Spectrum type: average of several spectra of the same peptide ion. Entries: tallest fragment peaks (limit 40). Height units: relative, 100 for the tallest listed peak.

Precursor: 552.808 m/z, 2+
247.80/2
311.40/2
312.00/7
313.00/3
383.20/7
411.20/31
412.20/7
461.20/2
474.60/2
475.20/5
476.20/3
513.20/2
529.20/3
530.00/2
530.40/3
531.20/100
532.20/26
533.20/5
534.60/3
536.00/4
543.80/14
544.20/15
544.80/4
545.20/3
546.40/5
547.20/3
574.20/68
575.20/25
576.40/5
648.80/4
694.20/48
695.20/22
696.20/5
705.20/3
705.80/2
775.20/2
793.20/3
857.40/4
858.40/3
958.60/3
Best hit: VLVVYPWTQ - 99%
Mods: none; Calculated mass: 1103.6015 Da; Backbone bonds with an ion: 5 of 8; Residues the ladder does not order: V1-V3, P6-W7
Interpreted peaks: 312.00 [b3]; 383.20 [a4]; 411.20 [b4]; 412.20 [b4 M+1]; 513.20 [y4-H2O]; 531.20 [y4]; 532.20 [y4 M+1]; 543.80 [precursor-H2O++]; 574.20 [b5]; 575.20 [b5 M+1]; 694.20 [y5]; 695.20 [y5 M+1]; 775.20 [y6-H2O]; 857.40 [b7]; 858.40 [b7 M+1]; 958.60 [b8]

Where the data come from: Taxonomy: Danio rerio. Peptides were fragmented with CID. Fragment m/z values are accurate only to about 0.5.